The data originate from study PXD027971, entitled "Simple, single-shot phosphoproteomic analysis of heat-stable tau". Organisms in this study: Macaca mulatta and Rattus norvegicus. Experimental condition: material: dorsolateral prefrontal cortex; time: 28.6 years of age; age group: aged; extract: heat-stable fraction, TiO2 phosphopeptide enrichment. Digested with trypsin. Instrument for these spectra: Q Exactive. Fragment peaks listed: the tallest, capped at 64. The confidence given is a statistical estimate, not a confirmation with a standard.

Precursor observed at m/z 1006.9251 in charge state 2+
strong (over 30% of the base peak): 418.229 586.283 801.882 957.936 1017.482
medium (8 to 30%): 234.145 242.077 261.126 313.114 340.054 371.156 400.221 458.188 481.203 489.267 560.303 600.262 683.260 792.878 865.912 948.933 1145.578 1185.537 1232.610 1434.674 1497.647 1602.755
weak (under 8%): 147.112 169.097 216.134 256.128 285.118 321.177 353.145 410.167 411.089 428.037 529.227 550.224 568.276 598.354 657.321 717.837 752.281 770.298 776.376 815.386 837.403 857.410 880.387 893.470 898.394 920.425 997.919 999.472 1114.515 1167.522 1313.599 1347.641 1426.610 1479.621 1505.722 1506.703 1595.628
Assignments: {"147.112": "y1 +K", "234.145": "y2 +S", "321.177": "y3 +S", "418.229": "y4 +P", "489.267": "y5 +A", "560.303": "y6 +A", "776.376": "y8 +SE", "920.425": "y10 +GS", "1017.482": "y11 +P", "1145.578": "y12 +K", "1232.610": "y13 +S", "1347.641": "y14 +D", "1434.674": "y15 +S", "717.837": "y15 2+", "1505.722": "y16 +A", "1602.755": "y17 +P", "801.882": "y17 2+", "837.403": "y18 2+ +A", "865.912": "y19 2+ +G", "340.054": "b3 +S[+79.9663]DG", "411.089": "b4 +A", "1595.628": "b17", "216.134": "y2-H2O", "400.221": "y4-H2O", "999.472": "y11-H2O", "792.878": "y17-H2O 2+", "242.077": "b3-H3PO4", "313.114": "b4-H3PO4", "410.167": "b5-H3PO4", "481.203": "b6-H3PO4", "683.260": "b8-H3PO4", "770.298": "b9-H3PO4", "898.394": "b10-H3PO4", "1426.610": "b16-H3PO4", "1497.647": "b17-H3PO4", "957.936": "prec-H3PO4 2+", "997.919": "prec-H2O 2+", "169.097": "AP internal", "256.128": "PAS internal", "371.156": "PASD internal", "458.188": "PASDS internal", "529.227": "PGSSEA internal", "586.283": "PASDSK internal"}
Shortlist:
#1 S[+79.9663]DGAPASDSKPGSSEAAPSSK (0.99)
PTMs: phosphorylation on S1 | Formula: C77H126N23O38P | Theoretical neutral mass: 2011.8372 Da | Mass error: -0.8 ppm | Cleavages seen: 17 of 20 | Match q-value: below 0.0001 | Order not shown by the fragments: S1-D2, G12-S13, S14-E15